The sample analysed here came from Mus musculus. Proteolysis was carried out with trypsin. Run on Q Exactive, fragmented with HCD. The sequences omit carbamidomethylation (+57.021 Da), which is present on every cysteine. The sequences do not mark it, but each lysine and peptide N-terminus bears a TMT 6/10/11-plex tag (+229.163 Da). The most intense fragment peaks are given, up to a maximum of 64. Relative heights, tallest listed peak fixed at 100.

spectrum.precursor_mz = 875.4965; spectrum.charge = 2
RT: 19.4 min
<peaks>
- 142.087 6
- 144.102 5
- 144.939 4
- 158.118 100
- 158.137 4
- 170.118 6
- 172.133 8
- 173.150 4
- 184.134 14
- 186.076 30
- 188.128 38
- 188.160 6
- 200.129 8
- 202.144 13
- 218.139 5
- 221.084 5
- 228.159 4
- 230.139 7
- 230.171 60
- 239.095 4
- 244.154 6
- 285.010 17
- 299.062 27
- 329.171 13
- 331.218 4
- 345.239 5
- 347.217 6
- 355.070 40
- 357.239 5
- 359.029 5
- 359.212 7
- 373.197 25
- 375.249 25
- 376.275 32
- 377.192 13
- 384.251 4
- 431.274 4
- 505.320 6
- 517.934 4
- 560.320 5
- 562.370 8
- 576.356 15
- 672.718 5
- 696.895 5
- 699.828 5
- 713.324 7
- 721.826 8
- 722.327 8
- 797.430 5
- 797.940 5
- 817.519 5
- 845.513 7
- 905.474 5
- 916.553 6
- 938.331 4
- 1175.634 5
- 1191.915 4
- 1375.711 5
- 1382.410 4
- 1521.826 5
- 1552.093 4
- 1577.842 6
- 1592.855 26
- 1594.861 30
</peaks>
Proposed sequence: EKEAEEAEK (prob. 90%)
Modifications: only the fixed ones
Formula: C67[13C]12H131N14[15N]3O26
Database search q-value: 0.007
From protein: RWD domain-containing protein 1 (Rwdd1, Q9CQK7)
Location: 130-138
Assigned peaks: intact tag 230.171 | y1 376.275 | y3 576.356 | b1 359.212 | b3 845.513 | b4 916.553 | y2 505.320 | y6 905.474 | a3 817.519 | a1 331.218